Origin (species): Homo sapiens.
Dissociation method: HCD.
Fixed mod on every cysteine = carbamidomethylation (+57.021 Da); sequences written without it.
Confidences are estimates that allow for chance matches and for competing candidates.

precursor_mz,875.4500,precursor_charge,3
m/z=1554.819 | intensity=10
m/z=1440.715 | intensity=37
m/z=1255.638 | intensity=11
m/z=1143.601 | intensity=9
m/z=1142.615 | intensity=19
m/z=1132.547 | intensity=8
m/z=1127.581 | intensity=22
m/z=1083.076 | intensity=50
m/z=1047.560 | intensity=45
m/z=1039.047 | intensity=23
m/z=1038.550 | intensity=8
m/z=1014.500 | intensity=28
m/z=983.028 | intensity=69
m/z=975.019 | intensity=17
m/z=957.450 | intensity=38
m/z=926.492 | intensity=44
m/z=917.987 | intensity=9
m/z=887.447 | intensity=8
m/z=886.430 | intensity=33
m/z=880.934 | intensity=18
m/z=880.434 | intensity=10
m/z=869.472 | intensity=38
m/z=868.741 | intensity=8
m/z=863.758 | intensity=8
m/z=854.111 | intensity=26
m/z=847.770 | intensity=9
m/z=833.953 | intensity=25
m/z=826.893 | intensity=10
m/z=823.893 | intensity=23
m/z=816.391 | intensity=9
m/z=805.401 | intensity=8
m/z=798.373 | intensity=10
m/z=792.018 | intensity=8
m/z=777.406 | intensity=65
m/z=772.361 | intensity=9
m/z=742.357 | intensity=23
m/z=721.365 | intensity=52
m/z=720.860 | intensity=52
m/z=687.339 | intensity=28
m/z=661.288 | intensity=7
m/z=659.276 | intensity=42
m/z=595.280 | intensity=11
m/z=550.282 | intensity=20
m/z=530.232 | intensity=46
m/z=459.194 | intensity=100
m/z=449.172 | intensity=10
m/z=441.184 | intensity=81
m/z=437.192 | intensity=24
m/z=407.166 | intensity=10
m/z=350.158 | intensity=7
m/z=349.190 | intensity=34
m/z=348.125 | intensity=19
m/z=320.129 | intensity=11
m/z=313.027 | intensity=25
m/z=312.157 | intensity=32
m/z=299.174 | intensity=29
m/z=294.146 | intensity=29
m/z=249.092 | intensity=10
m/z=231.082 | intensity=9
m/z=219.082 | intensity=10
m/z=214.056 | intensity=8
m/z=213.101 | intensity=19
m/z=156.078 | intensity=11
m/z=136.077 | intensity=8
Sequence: QVTMAELNAIIGQQLQAQHLSHGH, high, 90%
PTMs: none
Calculated mass: 2623.3289 Da
Mass error: -0.3 ppm
Matched intensity: 52%
Cleavages seen: 18 of 23
Protein match: Transducin-like enhancer protein 4 (TLE4, Q04727)
Residues: 119-142
Protein's organism: Homo sapiens
Observed mass: 2623.328 Da
Residues whose order the peaks leave open: Q1-M4, G12-Q13, A17-Q18
What each peak is:
m/z=1554.819 | intensity=10 | ion=?
m/z=1440.715 | intensity=37 | ion=y13
m/z=1255.638 | intensity=11 | ion=y11
m/z=1143.601 | intensity=9 | ion=?
m/z=1142.615 | intensity=19 | ion=?
m/z=1132.547 | intensity=8 | ion=?
m/z=1127.581 | intensity=22 | ion=y10
m/z=1083.076 | intensity=50 | ion=y20^2+
m/z=1047.560 | intensity=45 | ion=y19^2+
m/z=1039.047 | intensity=23 | ion=y19-NH3^2+
m/z=1038.550 | intensity=8 | ion=y19-H2O^2+
m/z=1014.500 | intensity=28 | ion=y9
m/z=983.028 | intensity=69 | ion=y18^2+
m/z=975.019 | intensity=17 | ion=?
m/z=957.450 | intensity=38 | ion=?
m/z=926.492 | intensity=44 | ion=y17^2+
m/z=917.987 | intensity=9 | ion=y17-NH3^2+
m/z=887.447 | intensity=8 | ion=b8
m/z=886.430 | intensity=33 | ion=y8
m/z=880.934 | intensity=18 | ion=?
m/z=880.434 | intensity=10 | ion=?
m/z=869.472 | intensity=38 | ion=y16^2+
m/z=868.741 | intensity=8 | ion=?
m/z=863.758 | intensity=8 | ion=?
m/z=854.111 | intensity=26 | ion=?
m/z=847.770 | intensity=9 | ion=?
m/z=833.953 | intensity=25 | ion=y15^2+
m/z=826.893 | intensity=10 | ion=?
m/z=823.893 | intensity=23 | ion=?
m/z=816.391 | intensity=9 | ion=?
m/z=805.401 | intensity=8 | ion=?
m/z=798.373 | intensity=10 | ion=y7-NH3
m/z=792.018 | intensity=8 | ion=?
m/z=777.406 | intensity=65 | ion=y14^2+
m/z=772.361 | intensity=9 | ion=?
m/z=742.357 | intensity=23 | ion=?
m/z=721.365 | intensity=52 | ion=y13^2+ iso1
m/z=720.860 | intensity=52 | ion=y13^2+
m/z=687.339 | intensity=28 | ion=y6
m/z=661.288 | intensity=7 | ion=?
m/z=659.276 | intensity=42 | ion=?
m/z=595.280 | intensity=11 | ion=?
m/z=550.282 | intensity=20 | ion=y5
m/z=530.232 | intensity=46 | ion=?
m/z=459.194 | intensity=100 | ion=?
m/z=449.172 | intensity=10 | ion=?
m/z=441.184 | intensity=81 | ion=?
m/z=437.192 | intensity=24 | ion=y4
m/z=407.166 | intensity=10 | ion=?
m/z=350.158 | intensity=7 | ion=y3
m/z=349.190 | intensity=34 | ion=?
m/z=348.125 | intensity=19 | ion=?
m/z=320.129 | intensity=11 | ion=?
m/z=313.027 | intensity=25 | ion=?
m/z=312.157 | intensity=32 | ion=b3-NH3
m/z=299.174 | intensity=29 | ion=int(LNA)
m/z=294.146 | intensity=29 | ion=?
m/z=249.092 | intensity=10 | ion=?
m/z=231.082 | intensity=9 | ion=?
m/z=219.082 | intensity=10 | ion=?
m/z=214.056 | intensity=8 | ion=?
m/z=213.101 | intensity=19 | ion=y2
m/z=156.078 | intensity=11 | ion=y1
m/z=136.077 | intensity=8 | ion=?